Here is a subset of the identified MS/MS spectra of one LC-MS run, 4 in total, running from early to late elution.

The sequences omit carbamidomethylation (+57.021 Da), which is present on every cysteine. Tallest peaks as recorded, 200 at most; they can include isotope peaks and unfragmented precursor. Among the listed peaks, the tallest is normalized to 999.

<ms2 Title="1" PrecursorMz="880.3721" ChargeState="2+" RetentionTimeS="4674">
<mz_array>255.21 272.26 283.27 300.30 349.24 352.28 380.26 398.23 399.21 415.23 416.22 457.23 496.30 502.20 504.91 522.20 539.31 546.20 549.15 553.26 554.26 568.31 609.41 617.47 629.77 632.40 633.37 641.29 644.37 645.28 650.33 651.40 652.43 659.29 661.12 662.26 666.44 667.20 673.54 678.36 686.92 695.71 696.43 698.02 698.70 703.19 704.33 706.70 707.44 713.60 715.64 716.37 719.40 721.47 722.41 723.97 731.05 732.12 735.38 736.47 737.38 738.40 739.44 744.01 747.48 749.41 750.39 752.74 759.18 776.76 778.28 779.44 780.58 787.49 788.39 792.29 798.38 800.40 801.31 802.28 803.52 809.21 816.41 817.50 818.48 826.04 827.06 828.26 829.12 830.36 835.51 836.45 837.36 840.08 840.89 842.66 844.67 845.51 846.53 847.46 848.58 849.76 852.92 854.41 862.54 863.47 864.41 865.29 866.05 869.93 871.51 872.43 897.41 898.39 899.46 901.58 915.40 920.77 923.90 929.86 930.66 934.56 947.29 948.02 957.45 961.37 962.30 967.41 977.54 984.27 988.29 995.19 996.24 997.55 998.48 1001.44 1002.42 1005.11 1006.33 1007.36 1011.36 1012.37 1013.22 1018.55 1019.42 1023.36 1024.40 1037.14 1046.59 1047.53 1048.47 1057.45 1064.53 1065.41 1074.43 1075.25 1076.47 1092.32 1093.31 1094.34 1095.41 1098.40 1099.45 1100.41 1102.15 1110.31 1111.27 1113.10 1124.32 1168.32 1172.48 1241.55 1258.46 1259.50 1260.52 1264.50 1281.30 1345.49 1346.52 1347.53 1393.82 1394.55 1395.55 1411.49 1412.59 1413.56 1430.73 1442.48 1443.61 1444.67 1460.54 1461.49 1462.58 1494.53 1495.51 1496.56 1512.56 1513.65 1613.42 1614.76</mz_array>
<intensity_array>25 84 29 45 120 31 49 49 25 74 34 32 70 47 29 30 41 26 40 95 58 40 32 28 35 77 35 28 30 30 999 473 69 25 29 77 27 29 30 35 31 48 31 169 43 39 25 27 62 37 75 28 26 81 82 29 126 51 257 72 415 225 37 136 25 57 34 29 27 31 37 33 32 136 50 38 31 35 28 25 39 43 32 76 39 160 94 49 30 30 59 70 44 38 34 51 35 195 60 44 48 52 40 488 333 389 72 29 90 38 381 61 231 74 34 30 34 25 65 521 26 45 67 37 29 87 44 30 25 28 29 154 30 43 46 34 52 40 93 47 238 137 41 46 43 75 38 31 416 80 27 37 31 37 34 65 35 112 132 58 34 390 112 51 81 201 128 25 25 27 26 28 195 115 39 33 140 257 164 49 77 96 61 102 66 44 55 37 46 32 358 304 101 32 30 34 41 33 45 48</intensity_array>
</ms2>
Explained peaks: y3 (349.24); y4 (496.30); y5 (553.26); y6 (650.33); y7 (737.38); y8 (897.41); y9 (1011.36); y10 (1098.40); y11 (1258.46); y12 (1345.49); y13 (1460.54); y14(2+) (787.49); b3 (415.23); b4 (502.20); b5 (662.26); b7 (863.47); b8 (1023.36); b9 (1110.31); b11 (1264.50); b12 (1411.49); b13 (1512.56); y13-H2O (1442.48); b8-NH3 (1006.33); b9-H2O (1092.32); b9-NH3 (1093.31); b12-NH3 (1394.55); b13-H2O (1494.53); a2 (272.26); y13(2+) or b6-H2O (731.05); parent-H2O(2+) (871.51); y6 M+1 (651.40); y7 M+1 (738.40); b7 M+1 (864.41); y8 M+1 (898.39); b8-NH3 M+1 (1007.36); y9 M+1 (1012.37); b8 M+1 (1024.40); b9-NH3 M+1 (1094.34); y10 M+1 (1099.45); b9 M+1 (1111.27); y11 M+1 (1259.50); y12 M+1 (1346.52); b12-NH3 M+1 (1395.55); b12 M+1 (1412.59); y13 M+1 (1461.49); b13 M+1 (1513.65)
Best hit: WLDSCSNCSPGFTTK (confidence 99%)

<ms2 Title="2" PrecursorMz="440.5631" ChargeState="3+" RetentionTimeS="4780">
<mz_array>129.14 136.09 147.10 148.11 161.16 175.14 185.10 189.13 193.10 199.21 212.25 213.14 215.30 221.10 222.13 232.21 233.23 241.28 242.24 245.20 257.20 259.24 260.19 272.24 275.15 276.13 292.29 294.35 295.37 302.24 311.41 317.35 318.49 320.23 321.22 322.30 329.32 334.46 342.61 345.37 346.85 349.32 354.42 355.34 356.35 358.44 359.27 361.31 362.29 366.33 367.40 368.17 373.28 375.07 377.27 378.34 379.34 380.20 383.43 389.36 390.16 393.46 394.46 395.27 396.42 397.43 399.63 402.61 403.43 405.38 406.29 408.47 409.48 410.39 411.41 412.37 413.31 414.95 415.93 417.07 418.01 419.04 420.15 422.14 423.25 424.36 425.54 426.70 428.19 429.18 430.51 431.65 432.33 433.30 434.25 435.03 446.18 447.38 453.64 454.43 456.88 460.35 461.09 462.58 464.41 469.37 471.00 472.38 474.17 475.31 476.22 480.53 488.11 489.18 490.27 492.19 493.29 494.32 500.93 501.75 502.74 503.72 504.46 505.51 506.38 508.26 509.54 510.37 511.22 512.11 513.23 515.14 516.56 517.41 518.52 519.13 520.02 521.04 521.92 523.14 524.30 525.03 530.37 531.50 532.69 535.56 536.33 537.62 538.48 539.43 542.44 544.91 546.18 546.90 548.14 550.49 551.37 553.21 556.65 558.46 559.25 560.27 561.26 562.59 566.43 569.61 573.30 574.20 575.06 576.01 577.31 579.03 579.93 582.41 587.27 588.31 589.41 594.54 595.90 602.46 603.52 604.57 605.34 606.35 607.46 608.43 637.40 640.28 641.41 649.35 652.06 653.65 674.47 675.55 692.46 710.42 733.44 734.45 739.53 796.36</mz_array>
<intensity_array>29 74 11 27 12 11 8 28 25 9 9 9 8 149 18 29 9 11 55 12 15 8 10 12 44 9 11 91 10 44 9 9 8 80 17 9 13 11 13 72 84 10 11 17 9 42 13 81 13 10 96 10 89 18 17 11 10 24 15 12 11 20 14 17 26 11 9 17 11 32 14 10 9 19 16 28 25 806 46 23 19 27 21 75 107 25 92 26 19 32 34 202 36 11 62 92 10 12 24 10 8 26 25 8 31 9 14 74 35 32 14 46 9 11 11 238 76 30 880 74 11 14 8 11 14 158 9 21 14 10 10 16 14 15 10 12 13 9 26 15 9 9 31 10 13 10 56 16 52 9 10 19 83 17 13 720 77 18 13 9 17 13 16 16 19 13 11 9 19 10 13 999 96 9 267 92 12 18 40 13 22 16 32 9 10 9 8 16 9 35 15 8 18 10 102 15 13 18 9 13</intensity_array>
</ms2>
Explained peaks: y2 (361.31); y4 (587.27); y6(2+) (414.95); y8(2+) (500.93); y9(2+) (550.49); y10(2+) (579.03); b2 (221.10); b3 (320.23); b5 (492.19); b6 (605.34); a2 (193.10); y4(2+) or b6-H2O(2+) (294.35); b7(2+) or y9(3+) (367.40); y2 M+1 (362.29); b5 M+1 (493.29); y4 M+1 (588.31); b6 M+1 (606.35)
Best hit: YGVGDIKPEWR (confidence 99%)

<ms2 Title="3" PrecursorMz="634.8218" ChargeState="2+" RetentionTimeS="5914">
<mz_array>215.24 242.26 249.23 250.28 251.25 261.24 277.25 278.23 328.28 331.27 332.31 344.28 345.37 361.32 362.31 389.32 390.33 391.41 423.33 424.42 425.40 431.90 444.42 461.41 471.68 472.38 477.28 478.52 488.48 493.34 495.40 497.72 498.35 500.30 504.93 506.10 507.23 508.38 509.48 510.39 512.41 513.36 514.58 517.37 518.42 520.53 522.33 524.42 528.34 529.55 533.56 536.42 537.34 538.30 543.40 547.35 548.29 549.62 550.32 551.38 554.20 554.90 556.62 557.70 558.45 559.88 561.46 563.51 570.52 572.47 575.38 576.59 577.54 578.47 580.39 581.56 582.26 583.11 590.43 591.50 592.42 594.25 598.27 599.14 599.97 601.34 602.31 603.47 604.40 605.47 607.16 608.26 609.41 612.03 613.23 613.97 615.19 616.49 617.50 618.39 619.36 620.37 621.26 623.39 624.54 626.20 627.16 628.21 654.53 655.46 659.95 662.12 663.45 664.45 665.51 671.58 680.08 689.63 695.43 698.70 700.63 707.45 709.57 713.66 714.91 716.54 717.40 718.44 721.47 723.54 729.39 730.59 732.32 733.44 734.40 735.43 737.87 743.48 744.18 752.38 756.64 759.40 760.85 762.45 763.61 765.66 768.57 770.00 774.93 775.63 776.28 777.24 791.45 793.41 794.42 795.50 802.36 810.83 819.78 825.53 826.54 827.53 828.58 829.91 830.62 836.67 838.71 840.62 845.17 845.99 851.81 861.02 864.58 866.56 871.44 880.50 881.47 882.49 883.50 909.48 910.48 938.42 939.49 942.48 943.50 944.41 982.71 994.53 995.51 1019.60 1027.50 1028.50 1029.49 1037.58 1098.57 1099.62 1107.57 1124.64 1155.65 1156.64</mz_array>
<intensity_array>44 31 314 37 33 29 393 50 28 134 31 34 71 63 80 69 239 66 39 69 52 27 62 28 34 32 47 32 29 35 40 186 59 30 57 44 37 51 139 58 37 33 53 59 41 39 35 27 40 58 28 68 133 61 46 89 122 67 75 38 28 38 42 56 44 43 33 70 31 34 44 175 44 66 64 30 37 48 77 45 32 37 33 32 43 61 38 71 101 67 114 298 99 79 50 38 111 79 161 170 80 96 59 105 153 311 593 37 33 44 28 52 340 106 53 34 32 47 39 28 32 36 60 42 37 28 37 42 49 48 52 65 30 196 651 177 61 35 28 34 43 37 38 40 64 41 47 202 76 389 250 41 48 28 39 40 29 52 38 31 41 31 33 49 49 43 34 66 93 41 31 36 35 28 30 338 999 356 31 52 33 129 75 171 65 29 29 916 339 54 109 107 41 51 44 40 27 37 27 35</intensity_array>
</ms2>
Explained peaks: y3 (331.27); y5 (604.40); y6 (733.44); y7 (880.50); y8 (1027.50); y9 (1098.57); b8 (938.42); parent-H2O(2+) (626.20); b8 M+1 (939.49)
Best hit: IGAFFECLPSK (confidence 90%)

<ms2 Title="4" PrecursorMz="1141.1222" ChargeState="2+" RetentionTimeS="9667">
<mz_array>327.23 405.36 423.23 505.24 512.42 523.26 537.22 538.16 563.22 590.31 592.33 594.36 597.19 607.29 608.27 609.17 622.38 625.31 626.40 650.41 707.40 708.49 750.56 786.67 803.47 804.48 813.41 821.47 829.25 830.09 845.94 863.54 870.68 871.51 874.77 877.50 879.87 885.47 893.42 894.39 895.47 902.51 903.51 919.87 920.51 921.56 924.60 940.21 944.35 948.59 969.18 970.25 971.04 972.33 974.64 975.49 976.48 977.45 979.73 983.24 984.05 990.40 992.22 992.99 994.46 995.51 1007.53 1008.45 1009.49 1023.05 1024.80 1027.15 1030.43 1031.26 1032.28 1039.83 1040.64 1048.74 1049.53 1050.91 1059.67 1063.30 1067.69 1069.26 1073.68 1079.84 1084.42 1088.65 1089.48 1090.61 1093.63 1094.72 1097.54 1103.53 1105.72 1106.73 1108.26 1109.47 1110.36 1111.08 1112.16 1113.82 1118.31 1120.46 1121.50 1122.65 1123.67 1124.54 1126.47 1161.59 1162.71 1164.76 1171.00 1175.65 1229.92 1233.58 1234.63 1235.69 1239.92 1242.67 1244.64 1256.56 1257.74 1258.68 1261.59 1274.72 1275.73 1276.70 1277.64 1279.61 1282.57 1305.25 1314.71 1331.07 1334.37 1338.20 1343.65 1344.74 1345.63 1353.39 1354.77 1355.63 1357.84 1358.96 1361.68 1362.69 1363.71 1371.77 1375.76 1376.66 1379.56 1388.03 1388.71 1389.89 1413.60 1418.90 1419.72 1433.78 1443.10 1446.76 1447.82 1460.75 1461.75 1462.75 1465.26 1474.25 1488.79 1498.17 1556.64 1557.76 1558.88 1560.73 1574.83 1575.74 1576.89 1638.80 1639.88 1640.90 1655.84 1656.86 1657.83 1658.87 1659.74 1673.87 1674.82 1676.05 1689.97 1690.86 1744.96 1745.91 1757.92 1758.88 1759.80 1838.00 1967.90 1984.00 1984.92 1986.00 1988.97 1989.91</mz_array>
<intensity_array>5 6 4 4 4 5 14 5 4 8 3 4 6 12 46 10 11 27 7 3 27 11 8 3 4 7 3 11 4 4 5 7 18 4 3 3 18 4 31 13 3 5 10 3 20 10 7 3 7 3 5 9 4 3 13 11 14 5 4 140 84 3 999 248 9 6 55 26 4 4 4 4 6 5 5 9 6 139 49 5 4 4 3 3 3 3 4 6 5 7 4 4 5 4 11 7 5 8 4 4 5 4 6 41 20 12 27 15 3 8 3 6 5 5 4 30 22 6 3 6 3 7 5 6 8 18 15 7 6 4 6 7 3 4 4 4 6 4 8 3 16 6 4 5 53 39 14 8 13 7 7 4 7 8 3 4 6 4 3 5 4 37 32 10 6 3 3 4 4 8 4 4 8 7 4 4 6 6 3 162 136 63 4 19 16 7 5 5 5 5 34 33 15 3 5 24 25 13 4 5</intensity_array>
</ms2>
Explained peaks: y6 (707.40); y7 (893.42); y8 (1007.53); y9 (1120.46); y10 (1233.58); y11 (1361.68); y12 (1460.75); y14 (1656.86); y15 (1757.92); y17(2+) (992.22); y18(2+) (1048.74); b6 (625.31); b9 (920.51); y17-H2O(2+) (983.24); b6 M+1 (626.40); y6 M+1 (708.49); y7 M+1 (894.39); b9 M+1 (921.56); y8 M+1 (1008.45); y9 M+1 (1121.50); y10 M+1 (1234.63); y11 M+1 (1362.69); y12 M+1 (1461.75); y14 M+1 (1657.83); y15 M+1 (1758.88)
Best hit: GQIPQTPVVQLLNWVANEFK (confidence 99%)

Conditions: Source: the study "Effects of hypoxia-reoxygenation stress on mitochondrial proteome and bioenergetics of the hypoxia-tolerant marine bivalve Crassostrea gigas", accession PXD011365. Sample from Magallana gigas. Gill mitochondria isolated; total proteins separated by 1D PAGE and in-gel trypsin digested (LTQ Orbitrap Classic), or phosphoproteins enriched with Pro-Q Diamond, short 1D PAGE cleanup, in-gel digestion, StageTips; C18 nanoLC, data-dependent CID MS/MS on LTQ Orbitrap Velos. Recorded for this sample: material: gill mitochondria; extract: phosphoprotein-enriched mitochondrial proteins. The protease used was trypsin. Precursor fragmentation: CID. Fragment m/z values are accurate only to about 0.5.